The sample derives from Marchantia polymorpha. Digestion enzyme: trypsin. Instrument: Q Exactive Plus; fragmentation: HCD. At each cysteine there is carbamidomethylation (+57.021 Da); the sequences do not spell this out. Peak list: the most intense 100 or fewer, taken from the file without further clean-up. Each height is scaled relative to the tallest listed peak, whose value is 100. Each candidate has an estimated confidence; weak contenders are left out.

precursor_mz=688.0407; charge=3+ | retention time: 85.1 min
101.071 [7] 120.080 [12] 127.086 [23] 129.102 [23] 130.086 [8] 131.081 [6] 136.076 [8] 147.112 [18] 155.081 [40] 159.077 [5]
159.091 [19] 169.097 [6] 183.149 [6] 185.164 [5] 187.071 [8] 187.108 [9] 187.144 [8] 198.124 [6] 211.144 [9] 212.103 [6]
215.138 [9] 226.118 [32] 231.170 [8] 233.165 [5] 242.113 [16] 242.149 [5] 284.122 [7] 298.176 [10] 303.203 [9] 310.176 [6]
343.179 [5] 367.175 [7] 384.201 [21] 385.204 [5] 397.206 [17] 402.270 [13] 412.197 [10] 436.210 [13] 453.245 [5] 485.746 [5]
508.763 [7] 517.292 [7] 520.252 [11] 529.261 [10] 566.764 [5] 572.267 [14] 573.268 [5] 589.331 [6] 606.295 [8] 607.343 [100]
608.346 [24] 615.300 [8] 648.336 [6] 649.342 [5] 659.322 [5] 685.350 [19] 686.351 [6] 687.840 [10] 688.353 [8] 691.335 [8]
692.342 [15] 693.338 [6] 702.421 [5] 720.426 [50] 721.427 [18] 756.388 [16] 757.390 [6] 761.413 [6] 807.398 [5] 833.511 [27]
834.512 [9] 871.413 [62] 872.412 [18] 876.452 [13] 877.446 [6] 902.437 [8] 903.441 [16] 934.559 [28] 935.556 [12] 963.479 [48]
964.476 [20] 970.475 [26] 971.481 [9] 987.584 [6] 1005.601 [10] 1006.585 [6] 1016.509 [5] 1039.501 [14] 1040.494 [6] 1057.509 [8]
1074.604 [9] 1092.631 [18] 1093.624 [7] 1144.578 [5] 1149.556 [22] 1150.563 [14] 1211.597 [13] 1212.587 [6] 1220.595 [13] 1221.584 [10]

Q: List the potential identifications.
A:
* KADEQLADVSATLLPLSYK, secure, 99%

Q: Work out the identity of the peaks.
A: y1 147.112, y2 310.176, y3 397.206, y5 607.343, y6 720.426, y7 833.511, y8 934.559, y9 1005.601, y10 1092.631, b5 572.267, b6 685.350, b6^2+ 343.179, b7 756.388, b8 871.413, b8^2+ 436.210, b9 970.475, b9^2+ 485.746, b10 1057.509, b10^2+ 529.261, b12^2+ 615.300, y1-18 129.102, y1-17 130.086, y5-18 589.331, y6-18 702.421, y9-18 987.584, b10-18 1039.501, b10-18^2+ 520.252, b12-18 1211.597, b12-18^2+ 606.295, int SA-28 131.081, int SA 159.077, int VS-18 169.097, int LP-28 183.149, int AD 187.071, int VS 187.108, int TL-28 187.144, int LP 211.144, int TL 215.138, int QL 242.149, int PLS 298.176, Imm-Q 101.071, Imm-Y 136.076, b5 13C 573.268, y5 13C 608.346, b6 13C 686.351, y6 13C 721.427, b7 13C 757.390, y7 13C 834.512, b8 13C 872.412, y8 13C 935.556, b9 13C 971.481